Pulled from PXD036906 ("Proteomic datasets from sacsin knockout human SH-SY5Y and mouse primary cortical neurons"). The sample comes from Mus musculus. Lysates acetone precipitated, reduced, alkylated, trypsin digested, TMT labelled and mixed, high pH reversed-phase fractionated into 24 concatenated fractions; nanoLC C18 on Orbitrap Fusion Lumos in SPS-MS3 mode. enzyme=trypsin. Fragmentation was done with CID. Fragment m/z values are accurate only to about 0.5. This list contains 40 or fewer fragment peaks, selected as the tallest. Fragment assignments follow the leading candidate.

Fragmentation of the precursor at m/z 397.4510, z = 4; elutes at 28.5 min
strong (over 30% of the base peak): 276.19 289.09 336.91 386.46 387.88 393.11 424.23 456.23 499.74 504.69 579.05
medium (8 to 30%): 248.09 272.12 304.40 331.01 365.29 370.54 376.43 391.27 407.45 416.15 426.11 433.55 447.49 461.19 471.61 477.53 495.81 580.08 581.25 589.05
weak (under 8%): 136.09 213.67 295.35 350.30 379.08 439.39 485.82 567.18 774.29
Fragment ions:
| m/z | ion |
|---|---|
| 289.09 | y2 |
| 426.11 | y3 |
| 213.67 | y3^2 |
| 589.05 | y4 |
| 295.35 | y4^2 |
| 774.29 | y6 |
| 387.88 | y6^2 |
| 456.23 | y7^2 |
| 304.40 | y7^3 |
| 504.69 | y8^2 |
| 336.91 | y8^3 |
| 391.27 | y9^3 |
| 416.15 | b1 |
| 579.05 | b2 |
| 407.45 | b4^2 |
| 499.74 | b6^2 |
| 433.55 | b8^3 |
| 471.61 | b9^3 |
| 272.12 | y2-NH3 |
| 350.30 | y5-H2O^2 |
| 393.11 | parent-H2O^4 |
| 136.09 | immonium Y |
| 580.08 | b2 13C |
Interpretation: (+229.16)-WYPHGQYHNR
Estimated confidence: 0.99
Modifications: a TMT 6/10/11-plex tag on the N-terminus; Formula: C71[13C]4H100N21[15N]O17; Theoretical neutral mass: 1585.7741 Da; Intensity explained: 66%; Bonds covered: 8 of 9; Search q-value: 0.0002; Observed mass: 1585.775 Da